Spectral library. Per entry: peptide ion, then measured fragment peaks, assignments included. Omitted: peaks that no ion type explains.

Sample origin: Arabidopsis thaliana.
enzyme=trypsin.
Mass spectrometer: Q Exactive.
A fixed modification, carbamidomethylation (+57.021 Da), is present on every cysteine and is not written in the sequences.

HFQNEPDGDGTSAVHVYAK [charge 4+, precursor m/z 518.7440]
437.743 25 y8^2
480.284 21 y4
527.239 100 b4
602.807 39 y12^2
617.343 52 y5
639.253 20 b5-NH3
656.282 57 b5
716.411 28 y6
874.482 48 y8
Probability correct: 99%

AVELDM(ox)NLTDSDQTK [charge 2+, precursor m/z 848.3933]
528.269 9 b5
578.286 31 y5
693.308 39 y6
794.355 100 y7
907.442 33 y8
1004.463 16 y9-NH3
1021.487 28 y9
1168.511 35 y10
1219.555 48 y11-CH4SO
1283.544 94 y11
1332.634 14 y12-CH4SO
Probability correct: 99%

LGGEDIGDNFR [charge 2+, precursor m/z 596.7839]
472.206 12 b5
608.281 84 y5
721.366 44 y6
836.392 58 y7
965.436 11 y8
1022.457 41 y9
1079.477 100 y10
Probability correct: 99%

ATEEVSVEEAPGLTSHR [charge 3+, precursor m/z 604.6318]
384.218 24 y7^2
500.260 11 y4
548.772 5 y10^2
599.275 6 b6-H2O
613.346 7 y5
641.828 9 y12^2
670.366 18 y6
767.420 100 y7
838.458 25 y8
967.499 25 y9
1096.545 34 y10
Probability correct: 99%